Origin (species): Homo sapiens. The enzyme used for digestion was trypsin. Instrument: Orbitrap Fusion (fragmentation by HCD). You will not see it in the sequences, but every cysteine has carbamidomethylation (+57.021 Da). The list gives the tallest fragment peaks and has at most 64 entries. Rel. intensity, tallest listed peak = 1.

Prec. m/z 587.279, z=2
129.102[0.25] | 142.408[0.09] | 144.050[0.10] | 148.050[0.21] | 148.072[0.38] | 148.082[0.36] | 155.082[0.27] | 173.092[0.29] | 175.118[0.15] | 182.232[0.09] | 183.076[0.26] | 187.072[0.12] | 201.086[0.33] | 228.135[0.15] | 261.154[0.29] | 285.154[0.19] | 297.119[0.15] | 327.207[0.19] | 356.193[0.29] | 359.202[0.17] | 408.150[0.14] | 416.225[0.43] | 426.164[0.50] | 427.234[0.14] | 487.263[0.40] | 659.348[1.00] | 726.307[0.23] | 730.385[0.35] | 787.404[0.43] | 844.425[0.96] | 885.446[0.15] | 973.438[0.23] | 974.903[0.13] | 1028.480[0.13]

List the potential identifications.
EAEGGAATAGPSR
Estimated probability: 99%

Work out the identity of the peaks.
internal GP	155.082
a2+	173.092
y1+	175.118
b2-H2O+	183.076
internal EG	187.072
b2+	201.086
y3+	359.202
y4+	416.225
b5-H2O+	426.164
y5+	487.263
y7+	659.348
y8+	730.385
y9+	787.404
y10+	844.425